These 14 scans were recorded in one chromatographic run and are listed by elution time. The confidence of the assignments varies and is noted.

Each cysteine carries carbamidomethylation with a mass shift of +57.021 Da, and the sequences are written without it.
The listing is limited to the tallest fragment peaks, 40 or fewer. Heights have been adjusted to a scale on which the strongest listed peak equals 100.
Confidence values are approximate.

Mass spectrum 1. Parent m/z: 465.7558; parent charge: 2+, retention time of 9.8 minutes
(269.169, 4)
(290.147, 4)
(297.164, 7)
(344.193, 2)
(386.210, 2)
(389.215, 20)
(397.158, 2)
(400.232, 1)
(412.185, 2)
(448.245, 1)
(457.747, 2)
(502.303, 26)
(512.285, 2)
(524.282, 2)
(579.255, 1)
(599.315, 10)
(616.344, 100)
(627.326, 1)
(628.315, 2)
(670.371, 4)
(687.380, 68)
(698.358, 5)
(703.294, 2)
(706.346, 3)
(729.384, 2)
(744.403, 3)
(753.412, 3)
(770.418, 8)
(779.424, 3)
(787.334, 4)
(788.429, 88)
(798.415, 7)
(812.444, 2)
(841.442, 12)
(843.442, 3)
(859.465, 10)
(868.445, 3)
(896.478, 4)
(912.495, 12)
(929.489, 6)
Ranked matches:
1) AATANLVDR: 99%
PTMs: none | Chemical formula: C38H67N13O14 | Monoisotopic mass: 929.4930 Da | Share of listed intensity explained: 76% | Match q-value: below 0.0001
Identified fragments:
(269.169, 4) = unknown
(290.147, 4) = y2
(297.164, 7) = unknown
(344.193, 2) = y6++
(386.210, 2) = unknown
(389.215, 20) = y3
(397.158, 2) = unknown
(400.232, 1) = unknown
(412.185, 2) = b5-NH3
(448.245, 1) = unknown
(457.747, 2) = unknown
(502.303, 26) = y4
(512.285, 2) = unknown
(524.282, 2) = b6-H2O
(579.255, 1) = unknown
(599.315, 10) = y5-NH3
(616.344, 100) = y5
(627.326, 1) = unknown
(628.315, 2) = unknown
(670.371, 4) = unknown
(687.380, 68) = y6
(698.358, 5) = unknown
(703.294, 2) = unknown
(706.346, 3) = unknown
(729.384, 2) = unknown
(744.403, 3) = unknown
(753.412, 3) = unknown
(770.418, 8) = y7-H2O
(779.424, 3) = unknown
(787.334, 4) = unknown
(788.429, 88) = y7
(798.415, 7) = unknown
(812.444, 2) = unknown
(841.442, 12) = unknown
(843.442, 3) = unknown
(859.465, 10) = y8
(868.445, 3) = unknown
(896.478, 4) = unknown
(912.495, 12) = unknown
(929.489, 6) = unknown

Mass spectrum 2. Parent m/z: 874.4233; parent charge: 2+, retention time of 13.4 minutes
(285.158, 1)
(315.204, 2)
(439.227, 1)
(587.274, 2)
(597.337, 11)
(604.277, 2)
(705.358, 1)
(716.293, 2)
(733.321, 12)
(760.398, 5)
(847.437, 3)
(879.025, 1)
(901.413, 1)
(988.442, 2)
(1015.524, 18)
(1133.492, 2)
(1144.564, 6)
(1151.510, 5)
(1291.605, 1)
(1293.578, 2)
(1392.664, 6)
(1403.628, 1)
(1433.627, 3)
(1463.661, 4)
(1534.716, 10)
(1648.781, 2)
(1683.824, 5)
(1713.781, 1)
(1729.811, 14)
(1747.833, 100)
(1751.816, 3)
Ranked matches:
1) VNAATM[Oxidation]EPASYPANPAK: 99%
PTMs: oxidation on M6 | Chemical formula: C75H118N20O26S | Monoisotopic mass: 1746.8247 Da | Share of listed intensity explained: 85% | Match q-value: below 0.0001
Identified fragments:
(285.158, 1) = b3
(315.204, 2) = y3
(439.227, 1) = b5-H2O
(587.274, 2) = unknown
(597.337, 11) = y6
(604.277, 2) = b6
(705.358, 1) = unknown
(716.293, 2) = b7-NH3
(733.321, 12) = b7
(760.398, 5) = y7
(847.437, 3) = y8
(879.025, 1) = unknown
(901.413, 1) = b9
(988.442, 2) = b10
(1015.524, 18) = y10
(1133.492, 2) = b11-H2O
(1144.564, 6) = y11
(1151.510, 5) = b11
(1291.605, 1) = y12
(1293.578, 2) = unknown
(1392.664, 6) = y13
(1403.628, 1) = unknown
(1433.627, 3) = b14
(1463.661, 4) = unknown
(1534.716, 10) = y15
(1648.781, 2) = y16
(1683.824, 5) = unknown
(1713.781, 1) = unknown
(1729.811, 14) = unknown
(1747.833, 100) = parent
(1751.816, 3) = unknown

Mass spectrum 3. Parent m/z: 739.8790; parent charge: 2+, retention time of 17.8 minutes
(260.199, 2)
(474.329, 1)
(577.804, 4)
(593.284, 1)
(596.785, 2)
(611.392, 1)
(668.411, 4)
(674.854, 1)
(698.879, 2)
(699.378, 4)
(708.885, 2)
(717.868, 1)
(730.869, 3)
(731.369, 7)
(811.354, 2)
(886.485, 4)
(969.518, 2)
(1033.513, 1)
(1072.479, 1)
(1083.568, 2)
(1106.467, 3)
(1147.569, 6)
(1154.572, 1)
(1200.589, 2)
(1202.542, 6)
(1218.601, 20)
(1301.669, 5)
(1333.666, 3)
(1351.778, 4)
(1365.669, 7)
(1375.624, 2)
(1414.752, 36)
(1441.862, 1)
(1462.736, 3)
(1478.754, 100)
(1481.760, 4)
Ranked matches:
1) LFANM[Oxidation]M[Oxidation]AGHTLLK: 99%
PTMs: oxidation on M5 and oxidation on M6 | Chemical formula: C65H107N17O18S2 | Monoisotopic mass: 1477.7421 Da | Share of listed intensity explained: 72% | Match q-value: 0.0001
Identified fragments:
(260.199, 2) = y2
(474.329, 1) = y4
(577.804, 4) = unknown
(593.284, 1) = b5
(596.785, 2) = unknown
(611.392, 1) = y5
(668.411, 4) = y6
(674.854, 1) = unknown
(698.879, 2) = unknown
(699.378, 4) = unknown
(708.885, 2) = unknown
(717.868, 1) = unknown
(730.869, 3) = parent-H2O++
(731.369, 7) = parent-NH3++
(811.354, 2) = b7
(886.485, 4) = y8
(969.518, 2) = y9-CH4SO
(1033.513, 1) = y9
(1072.479, 1) = unknown
(1083.568, 2) = y10-CH4SO
(1106.467, 3) = b10
(1147.569, 6) = y10
(1154.572, 1) = unknown
(1200.589, 2) = y11-H2O
(1202.542, 6) = b11-NH3
(1218.601, 20) = y11
(1301.669, 5) = y12-CH4SO
(1333.666, 3) = unknown
(1351.778, 4) = unknown
(1365.669, 7) = y12
(1375.624, 2) = unknown
(1414.752, 36) = unknown
(1441.862, 1) = unknown
(1462.736, 3) = unknown
(1478.754, 100) = parent
(1481.760, 4) = unknown

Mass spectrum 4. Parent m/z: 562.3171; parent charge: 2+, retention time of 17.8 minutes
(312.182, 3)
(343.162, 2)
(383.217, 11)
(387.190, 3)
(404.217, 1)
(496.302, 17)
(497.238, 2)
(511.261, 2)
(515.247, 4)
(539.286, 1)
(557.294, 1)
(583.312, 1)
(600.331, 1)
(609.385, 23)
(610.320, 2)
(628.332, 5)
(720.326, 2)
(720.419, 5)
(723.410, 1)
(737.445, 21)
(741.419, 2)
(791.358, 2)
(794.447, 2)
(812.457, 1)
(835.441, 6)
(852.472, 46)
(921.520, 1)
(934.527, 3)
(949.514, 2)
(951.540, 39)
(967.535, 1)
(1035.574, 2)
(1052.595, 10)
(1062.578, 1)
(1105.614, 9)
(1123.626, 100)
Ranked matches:
1) ATVDQLLAHR: 99%
PTMs: none | Chemical formula: C48H82N16O15 | Monoisotopic mass: 1122.6146 Da | Share of listed intensity explained: 92% | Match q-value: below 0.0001
Identified fragments:
(312.182, 3) = y2
(343.162, 2) = internal VDQ
(383.217, 11) = y3
(387.190, 3) = b4
(404.217, 1) = unknown
(496.302, 17) = y4
(497.238, 2) = b5-H2O
(511.261, 2) = unknown
(515.247, 4) = b5
(539.286, 1) = unknown
(557.294, 1) = unknown
(583.312, 1) = unknown
(600.331, 1) = unknown
(609.385, 23) = y5
(610.320, 2) = b6-H2O
(628.332, 5) = b6
(720.326, 2) = unknown
(720.419, 5) = y6-NH3
(723.410, 1) = b7-H2O
(737.445, 21) = y6
(741.419, 2) = b7
(791.358, 2) = unknown
(794.447, 2) = b8-H2O
(812.457, 1) = b8
(835.441, 6) = y7-NH3
(852.472, 46) = y7
(921.520, 1) = a9
(934.527, 3) = unknown
(949.514, 2) = b9
(951.540, 39) = y8
(967.535, 1) = unknown
(1035.574, 2) = y9-NH3
(1052.595, 10) = y9
(1062.578, 1) = unknown
(1105.614, 9) = unknown
(1123.626, 100) = parent

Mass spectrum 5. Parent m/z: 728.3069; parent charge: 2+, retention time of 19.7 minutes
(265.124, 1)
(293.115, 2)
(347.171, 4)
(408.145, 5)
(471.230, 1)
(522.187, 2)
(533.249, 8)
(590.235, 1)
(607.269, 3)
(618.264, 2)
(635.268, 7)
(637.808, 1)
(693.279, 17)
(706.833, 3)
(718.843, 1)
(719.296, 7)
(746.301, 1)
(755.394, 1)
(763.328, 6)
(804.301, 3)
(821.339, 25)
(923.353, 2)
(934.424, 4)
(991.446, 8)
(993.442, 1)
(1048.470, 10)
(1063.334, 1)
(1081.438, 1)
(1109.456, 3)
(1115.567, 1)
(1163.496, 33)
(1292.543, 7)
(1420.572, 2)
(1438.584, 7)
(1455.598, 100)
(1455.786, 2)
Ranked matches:
1) YEDGGIQCWGDR: 99%
PTMs: only the fixed ones | Chemical formula: C61H86N18O22S | Monoisotopic mass: 1454.5885 Da | Share of listed intensity explained: 88% | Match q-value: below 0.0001
Identified fragments:
(265.124, 1) = unknown
(293.115, 2) = b2
(347.171, 4) = y3
(408.145, 5) = b3
(471.230, 1) = unknown
(522.187, 2) = b5
(533.249, 8) = y4
(590.235, 1) = unknown
(607.269, 3) = unknown
(618.264, 2) = unknown
(635.268, 7) = b6
(637.808, 1) = unknown
(693.279, 17) = y5
(706.833, 3) = unknown
(718.843, 1) = unknown
(719.296, 7) = parent-H2O++
(746.301, 1) = b7-NH3
(755.394, 1) = unknown
(763.328, 6) = b7
(804.301, 3) = unknown
(821.339, 25) = y6
(923.353, 2) = b8
(934.424, 4) = y7
(991.446, 8) = y8
(993.442, 1) = unknown
(1048.470, 10) = y9
(1063.334, 1) = unknown
(1081.438, 1) = unknown
(1109.456, 3) = b9
(1115.567, 1) = unknown
(1163.496, 33) = y10
(1292.543, 7) = y11
(1420.572, 2) = unknown
(1438.584, 7) = unknown
(1455.598, 100) = parent
(1455.786, 2) = unknown

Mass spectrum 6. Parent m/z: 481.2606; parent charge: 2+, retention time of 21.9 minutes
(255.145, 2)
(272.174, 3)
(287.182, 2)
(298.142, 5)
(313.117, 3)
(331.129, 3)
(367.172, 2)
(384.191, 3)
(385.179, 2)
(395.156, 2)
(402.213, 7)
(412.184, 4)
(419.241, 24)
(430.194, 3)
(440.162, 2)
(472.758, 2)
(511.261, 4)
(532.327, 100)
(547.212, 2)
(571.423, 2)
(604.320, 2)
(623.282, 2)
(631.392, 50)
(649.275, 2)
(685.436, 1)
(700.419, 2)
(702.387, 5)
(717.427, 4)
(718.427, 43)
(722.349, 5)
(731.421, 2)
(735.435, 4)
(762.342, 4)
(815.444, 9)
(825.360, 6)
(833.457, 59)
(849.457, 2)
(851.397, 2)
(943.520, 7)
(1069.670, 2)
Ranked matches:
1) GADSVIFPR: 99%
PTMs: none | Chemical formula: C43H68N12O13 | Monoisotopic mass: 960.5029 Da | Share of listed intensity explained: 80% | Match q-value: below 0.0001
Identified fragments:
(255.145, 2) = y2-NH3
(272.174, 3) = y2
(287.182, 2) = unknown
(298.142, 5) = unknown
(313.117, 3) = b4-H2O
(331.129, 3) = b4
(367.172, 2) = unknown
(384.191, 3) = unknown
(385.179, 2) = unknown
(395.156, 2) = unknown
(402.213, 7) = y3-NH3
(412.184, 4) = b5-H2O
(419.241, 24) = y3
(430.194, 3) = b5
(440.162, 2) = unknown
(472.758, 2) = unknown
(511.261, 4) = unknown
(532.327, 100) = y4
(547.212, 2) = unknown
(571.423, 2) = unknown
(604.320, 2) = unknown
(623.282, 2) = unknown
(631.392, 50) = y5
(649.275, 2) = unknown
(685.436, 1) = unknown
(700.419, 2) = y6-H2O
(702.387, 5) = unknown
(717.427, 4) = unknown
(718.427, 43) = y6
(722.349, 5) = unknown
(731.421, 2) = unknown
(735.435, 4) = unknown
(762.342, 4) = unknown
(815.444, 9) = y7-H2O
(825.360, 6) = unknown
(833.457, 59) = y7
(849.457, 2) = unknown
(851.397, 2) = unknown
(943.520, 7) = unknown
(1069.670, 2) = unknown

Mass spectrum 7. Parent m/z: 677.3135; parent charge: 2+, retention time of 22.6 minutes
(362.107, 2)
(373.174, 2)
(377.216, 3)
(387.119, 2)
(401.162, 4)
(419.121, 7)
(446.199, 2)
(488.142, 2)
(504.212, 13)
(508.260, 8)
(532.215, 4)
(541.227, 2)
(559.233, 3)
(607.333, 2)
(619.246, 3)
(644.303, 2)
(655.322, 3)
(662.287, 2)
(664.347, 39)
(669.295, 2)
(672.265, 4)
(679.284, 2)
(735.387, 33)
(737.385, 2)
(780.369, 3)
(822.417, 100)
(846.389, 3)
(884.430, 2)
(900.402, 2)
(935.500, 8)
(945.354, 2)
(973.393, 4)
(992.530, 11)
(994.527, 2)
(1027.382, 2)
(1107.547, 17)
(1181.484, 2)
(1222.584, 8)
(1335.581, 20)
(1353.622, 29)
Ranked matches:
1) MDDGLSAGVMTTR: 99%
PTMs: none | Chemical formula: C53H92N16O21S2 | Monoisotopic mass: 1352.6064 Da | Share of listed intensity explained: 78% | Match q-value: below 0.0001
Identified fragments:
(362.107, 2) = b3
(373.174, 2) = internal DGLS
(377.216, 3) = y3
(387.119, 2) = unknown
(401.162, 4) = unknown
(419.121, 7) = b4
(446.199, 2) = unknown
(488.142, 2) = unknown
(504.212, 13) = unknown
(508.260, 8) = y4
(532.215, 4) = b5
(541.227, 2) = unknown
(559.233, 3) = unknown
(607.333, 2) = y5
(619.246, 3) = b6
(644.303, 2) = unknown
(655.322, 3) = unknown
(662.287, 2) = unknown
(664.347, 39) = y6
(669.295, 2) = unknown
(672.265, 4) = b7-H2O
(679.284, 2) = unknown
(735.387, 33) = y7
(737.385, 2) = unknown
(780.369, 3) = unknown
(822.417, 100) = y8
(846.389, 3) = b9
(884.430, 2) = unknown
(900.402, 2) = unknown
(935.500, 8) = y9
(945.354, 2) = unknown
(973.393, 4) = unknown
(992.530, 11) = y10
(994.527, 2) = unknown
(1027.382, 2) = unknown
(1107.547, 17) = y11
(1181.484, 2) = unknown
(1222.584, 8) = y12
(1335.581, 20) = unknown
(1353.622, 29) = parent

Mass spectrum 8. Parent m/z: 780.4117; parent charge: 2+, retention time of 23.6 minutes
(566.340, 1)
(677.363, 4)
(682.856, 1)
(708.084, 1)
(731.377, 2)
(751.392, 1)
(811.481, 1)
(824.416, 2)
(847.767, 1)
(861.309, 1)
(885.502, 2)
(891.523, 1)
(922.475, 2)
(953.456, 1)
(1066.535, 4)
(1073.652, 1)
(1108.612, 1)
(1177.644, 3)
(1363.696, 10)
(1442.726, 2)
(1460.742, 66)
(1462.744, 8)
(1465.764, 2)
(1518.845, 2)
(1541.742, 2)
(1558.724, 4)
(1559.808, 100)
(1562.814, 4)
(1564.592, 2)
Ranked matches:
1) VPPSINQFSNTVEK: 90%
PTMs: none | Chemical formula: C69H110N18O23 | Monoisotopic mass: 1558.7991 Da | Share of listed intensity explained: 80% | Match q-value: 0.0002
Identified fragments:
(566.340, 1) = unknown
(677.363, 4) = unknown
(682.856, 1) = unknown
(708.084, 1) = unknown
(731.377, 2) = unknown
(751.392, 1) = unknown
(811.481, 1) = unknown
(824.416, 2) = y7
(847.767, 1) = unknown
(861.309, 1) = unknown
(885.502, 2) = unknown
(891.523, 1) = unknown
(922.475, 2) = unknown
(953.456, 1) = b9-NH3
(1066.535, 4) = y9
(1073.652, 1) = unknown
(1108.612, 1) = unknown
(1177.644, 3) = unknown
(1363.696, 10) = y12
(1442.726, 2) = y13-H2O
(1460.742, 66) = y13
(1462.744, 8) = unknown
(1465.764, 2) = unknown
(1518.845, 2) = unknown
(1541.742, 2) = unknown
(1558.724, 4) = unknown
(1559.808, 100) = parent
(1562.814, 4) = unknown
(1564.592, 2) = unknown

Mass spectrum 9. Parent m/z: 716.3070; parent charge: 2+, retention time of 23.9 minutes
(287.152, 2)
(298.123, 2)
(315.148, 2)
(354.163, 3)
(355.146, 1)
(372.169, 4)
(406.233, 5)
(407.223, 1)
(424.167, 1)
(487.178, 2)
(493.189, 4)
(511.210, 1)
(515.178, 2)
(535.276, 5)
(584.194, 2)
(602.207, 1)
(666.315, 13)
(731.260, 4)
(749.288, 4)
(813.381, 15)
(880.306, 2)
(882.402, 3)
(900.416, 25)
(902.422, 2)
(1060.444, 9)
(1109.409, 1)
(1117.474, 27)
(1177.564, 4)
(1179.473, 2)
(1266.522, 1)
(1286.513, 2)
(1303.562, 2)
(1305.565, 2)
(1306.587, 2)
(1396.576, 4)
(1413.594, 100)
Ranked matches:
1) QWGCSFMETSAK: 99%
PTMs: only the fixed ones | Chemical formula: C61H90N16O20S2 | Monoisotopic mass: 1430.5959 Da | Share of listed intensity explained: 49% | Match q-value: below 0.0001
Identified fragments:
(287.152, 2) = a2
(298.123, 2) = b2-NH3
(315.148, 2) = b2
(354.163, 3) = b3-H2O
(355.146, 1) = b3-NH3
(372.169, 4) = b3
(406.233, 5) = y4
(407.223, 1) = unknown
(424.167, 1) = unknown
(487.178, 2) = unknown
(493.189, 4) = unknown
(511.210, 1) = unknown
(515.178, 2) = b4-NH3
(535.276, 5) = y5
(584.194, 2) = unknown
(602.207, 1) = b5-NH3
(666.315, 13) = y6
(731.260, 4) = unknown
(749.288, 4) = b6-NH3
(813.381, 15) = y7
(880.306, 2) = b7-NH3
(882.402, 3) = y8-H2O
(900.416, 25) = y8
(902.422, 2) = unknown
(1060.444, 9) = y9
(1109.409, 1) = b9-H2O
(1117.474, 27) = y10
(1177.564, 4) = unknown
(1179.473, 2) = unknown
(1266.522, 1) = unknown
(1286.513, 2) = y11-NH3
(1303.562, 2) = y11
(1305.565, 2) = unknown
(1306.587, 2) = unknown
(1396.576, 4) = unknown
(1413.594, 100) = unknown

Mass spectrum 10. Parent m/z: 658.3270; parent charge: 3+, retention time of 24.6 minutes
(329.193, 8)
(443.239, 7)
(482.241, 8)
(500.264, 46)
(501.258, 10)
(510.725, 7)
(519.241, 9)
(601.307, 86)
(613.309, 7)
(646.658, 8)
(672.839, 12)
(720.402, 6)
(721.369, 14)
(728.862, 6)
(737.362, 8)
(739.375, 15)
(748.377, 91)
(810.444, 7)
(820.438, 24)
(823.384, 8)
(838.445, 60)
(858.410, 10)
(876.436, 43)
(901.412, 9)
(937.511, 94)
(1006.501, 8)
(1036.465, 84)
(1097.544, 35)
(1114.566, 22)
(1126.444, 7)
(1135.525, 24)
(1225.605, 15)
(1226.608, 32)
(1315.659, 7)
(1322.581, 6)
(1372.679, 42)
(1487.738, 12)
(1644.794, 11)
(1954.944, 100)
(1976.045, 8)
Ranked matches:
1) TAATHGLSVVCQFTGNPGR: 99%
PTMs: only the fixed ones | Chemical formula: C83H133N27O27S | Monoisotopic mass: 1971.9585 Da | Share of listed intensity explained: 73% | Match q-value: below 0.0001
Identified fragments:
(329.193, 8) = y3
(443.239, 7) = y4
(482.241, 8) = b5
(500.264, 46) = y5
(501.258, 10) = unknown
(510.725, 7) = unknown
(519.241, 9) = unknown
(601.307, 86) = y6
(613.309, 7) = b12++
(646.658, 8) = unknown
(672.839, 12) = unknown
(720.402, 6) = unknown
(721.369, 14) = b8-H2O
(728.862, 6) = b14-NH3++
(737.362, 8) = b14++
(739.375, 15) = b8
(748.377, 91) = y7
(810.444, 7) = unknown
(820.438, 24) = b9-H2O
(823.384, 8) = unknown
(838.445, 60) = b9
(858.410, 10) = y8-H2O
(876.436, 43) = y8
(901.412, 9) = unknown
(937.511, 94) = b10
(1006.501, 8) = unknown
(1036.465, 84) = y9
(1097.544, 35) = b11
(1114.566, 22) = unknown
(1126.444, 7) = unknown
(1135.525, 24) = y10
(1225.605, 15) = b12
(1226.608, 32) = unknown
(1315.659, 7) = unknown
(1322.581, 6) = unknown
(1372.679, 42) = b13
(1487.738, 12) = unknown
(1644.794, 11) = b16
(1954.944, 100) = unknown
(1976.045, 8) = unknown

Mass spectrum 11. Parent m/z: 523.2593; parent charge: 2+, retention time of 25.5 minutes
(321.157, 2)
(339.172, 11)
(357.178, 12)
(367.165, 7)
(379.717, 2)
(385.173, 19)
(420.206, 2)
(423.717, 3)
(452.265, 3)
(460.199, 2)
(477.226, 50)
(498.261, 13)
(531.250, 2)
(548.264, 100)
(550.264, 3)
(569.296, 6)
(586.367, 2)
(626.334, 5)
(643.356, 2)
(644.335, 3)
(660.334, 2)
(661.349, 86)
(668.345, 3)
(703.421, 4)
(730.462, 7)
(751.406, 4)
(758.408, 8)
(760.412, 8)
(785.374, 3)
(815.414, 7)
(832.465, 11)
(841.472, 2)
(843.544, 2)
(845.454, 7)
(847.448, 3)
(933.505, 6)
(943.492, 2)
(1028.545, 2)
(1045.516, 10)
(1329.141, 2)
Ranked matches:
1) [Gln->pyro-Glu]-QSSVLAGMNR: 99%
PTMs: cyclisation to pyroglutamate on the N-terminus | Chemical formula: C42H72N14O15S | Monoisotopic mass: 1044.5022 Da | Share of listed intensity explained: 74% | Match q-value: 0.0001
Identified fragments:
(321.157, 2) = unknown
(339.172, 11) = unknown
(357.178, 12) = a4
(367.165, 7) = b4-H2O
(379.717, 2) = unknown
(385.173, 19) = b4
(420.206, 2) = y3
(423.717, 3) = unknown
(452.265, 3) = unknown
(460.199, 2) = y4-NH3
(477.226, 50) = y4
(498.261, 13) = b5
(531.250, 2) = unknown
(548.264, 100) = y5
(550.264, 3) = unknown
(569.296, 6) = b6
(586.367, 2) = unknown
(626.334, 5) = unknown
(643.356, 2) = unknown
(644.335, 3) = unknown
(660.334, 2) = unknown
(661.349, 86) = y6
(668.345, 3) = unknown
(703.421, 4) = unknown
(730.462, 7) = unknown
(751.406, 4) = unknown
(758.408, 8) = unknown
(760.412, 8) = y7
(785.374, 3) = unknown
(815.414, 7) = unknown
(832.465, 11) = unknown
(841.472, 2) = unknown
(843.544, 2) = unknown
(845.454, 7) = unknown
(847.448, 3) = y8
(933.505, 6) = unknown
(943.492, 2) = unknown
(1028.545, 2) = unknown
(1045.516, 10) = parent
(1329.141, 2) = unknown

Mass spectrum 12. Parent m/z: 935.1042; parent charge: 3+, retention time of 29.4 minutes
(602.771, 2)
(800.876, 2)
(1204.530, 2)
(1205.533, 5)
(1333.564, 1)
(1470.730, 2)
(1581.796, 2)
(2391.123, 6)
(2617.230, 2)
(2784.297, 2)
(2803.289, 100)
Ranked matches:
1) EGPEPGPISNHELLEPGFDTGEDPNR: 60%
Identified fragments:
(602.771, 2) = y11++
(800.876, 2) = unknown
(1204.530, 2) = y11
(1205.533, 5) = unknown
(1333.564, 1) = y12
(1470.730, 2) = b14
(1581.796, 2) = unknown
(2391.123, 6) = y22
(2617.230, 2) = y24
(2784.297, 2) = unknown
(2803.289, 100) = parent

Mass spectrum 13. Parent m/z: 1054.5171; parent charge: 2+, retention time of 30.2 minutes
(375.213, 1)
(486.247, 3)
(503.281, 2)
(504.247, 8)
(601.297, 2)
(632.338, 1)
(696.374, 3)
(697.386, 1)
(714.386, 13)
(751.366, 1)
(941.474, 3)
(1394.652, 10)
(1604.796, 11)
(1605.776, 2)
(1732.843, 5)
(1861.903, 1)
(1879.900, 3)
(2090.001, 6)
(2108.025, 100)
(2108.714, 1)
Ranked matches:
1) EVFQPIPDSYNSVEEVQK: 90%
PTMs: none | Chemical formula: C94H142N22O33 | Monoisotopic mass: 2107.0110 Da | Share of listed intensity explained: 90% | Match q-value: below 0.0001
Identified fragments:
(375.213, 1) = unknown
(486.247, 3) = y4-NH3
(503.281, 2) = y4
(504.247, 8) = b4
(601.297, 2) = b5
(632.338, 1) = unknown
(696.374, 3) = b6-H2O
(697.386, 1) = unknown
(714.386, 13) = b6
(751.366, 1) = unknown
(941.474, 3) = unknown
(1394.652, 10) = y12
(1604.796, 11) = y14
(1605.776, 2) = unknown
(1732.843, 5) = y15
(1861.903, 1) = y16-H2O
(1879.900, 3) = y16
(2090.001, 6) = unknown
(2108.025, 100) = parent
(2108.714, 1) = unknown

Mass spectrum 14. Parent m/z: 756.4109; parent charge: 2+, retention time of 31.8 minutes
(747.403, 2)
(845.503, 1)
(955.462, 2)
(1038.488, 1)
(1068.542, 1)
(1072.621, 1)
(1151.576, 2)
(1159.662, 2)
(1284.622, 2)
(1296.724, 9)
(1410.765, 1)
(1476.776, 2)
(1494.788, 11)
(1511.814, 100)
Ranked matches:
1) TNHSNILEEILTK: 90%
PTMs: none | Chemical formula: C65H110N18O23 | Monoisotopic mass: 1510.7991 Da | Share of listed intensity explained: 87% | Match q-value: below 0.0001
Identified fragments:
(747.403, 2) = parent-H2O++
(845.503, 1) = y7
(955.462, 2) = unknown
(1038.488, 1) = b9
(1068.542, 1) = unknown
(1072.621, 1) = y9
(1151.576, 2) = b10
(1159.662, 2) = y10
(1284.622, 2) = unknown
(1296.724, 9) = y11
(1410.765, 1) = y12
(1476.776, 2) = unknown
(1494.788, 11) = unknown
(1511.814, 100) = parent

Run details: Species of origin: Phytophthora nicotianae. Conditions of this sample: material: zoospore flagella membrane fraction; time: zoospore stage; medium: V8 liquid medium, then 2% water agar for 7 days, zoospores released in water; extract: membrane-enriched (Mem-PER), SDS-PAGE gel band in-gel tryptic digest. Proteins were proteolysed with trypsin. Which instrument? timsTOF Pro.